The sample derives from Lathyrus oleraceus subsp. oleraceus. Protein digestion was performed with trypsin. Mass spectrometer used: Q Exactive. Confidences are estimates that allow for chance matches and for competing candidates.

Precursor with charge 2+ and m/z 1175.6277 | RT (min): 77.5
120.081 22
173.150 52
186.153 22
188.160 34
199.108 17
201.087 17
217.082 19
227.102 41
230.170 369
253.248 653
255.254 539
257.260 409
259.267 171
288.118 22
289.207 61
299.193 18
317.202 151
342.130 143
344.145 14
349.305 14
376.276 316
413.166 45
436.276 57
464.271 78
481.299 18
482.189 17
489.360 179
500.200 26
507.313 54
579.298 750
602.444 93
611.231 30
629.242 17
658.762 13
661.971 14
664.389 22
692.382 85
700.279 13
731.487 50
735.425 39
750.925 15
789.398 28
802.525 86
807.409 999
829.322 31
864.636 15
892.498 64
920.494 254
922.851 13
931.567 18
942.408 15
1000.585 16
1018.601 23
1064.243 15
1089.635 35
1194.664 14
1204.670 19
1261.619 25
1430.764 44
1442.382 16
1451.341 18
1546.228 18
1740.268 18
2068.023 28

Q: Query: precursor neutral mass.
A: By the relation M = (m/z − 1.00728) × 2, M is 2349.241 Da.

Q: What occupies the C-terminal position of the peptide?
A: K = lysine.

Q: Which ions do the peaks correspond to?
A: 120.08 -> imm. F, 199.11 -> int(PE-CO), 201.09 -> int(EA), 217.08 -> int(SE), 227.10 -> int(PE), 230.17 -> intact tag, 288.12 -> int(ASE), 289.21 -> a1, 317.20 -> b1, 342.13 -> int(PED), 344.15 -> int(DID), 376.28 -> y1, 413.17 -> int(PEDA), 436.28 -> a2, 464.27 -> b2, 489.36 -> y2, 500.20 -> int(PEDAS), 579.30 -> b3, 602.44 -> y3, 629.24 -> int(PEDASE), 664.39 -> a4, 692.38 -> b4, 731.49 -> y4, 789.40 -> b5-H2O, 802.53 -> y5, 807.41 -> b5, 892.50 -> a6, 920.49 -> b6, 931.57 -> y6, 1000.59 -> y7-H2O, 1018.60 -> y7, 1089.64 -> y8, 1204.67 -> y9, 1261.62 -> b9, 1430.76 -> y11

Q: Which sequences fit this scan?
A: (+229.16)-SFDIDLPEDASEAEIIK(+229.16) (high)

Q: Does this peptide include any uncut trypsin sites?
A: None were missed.

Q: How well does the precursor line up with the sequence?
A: By calculation the m/z is 1175.6251, which means an error of +2.2 ppm.

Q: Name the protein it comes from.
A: 5,10-methylenetetrahydrofolate dehydrogenase-5,10-methenyltetrahydrofolate cyclohydrolase (Q9ZTV0, Pisum sativum), residues 64 to 80; the same sequence is also encoded elsewhere (other genes: 1).

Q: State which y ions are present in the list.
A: y1, y2, y3, y4, y5, y6, y7, y8, y9 and y11.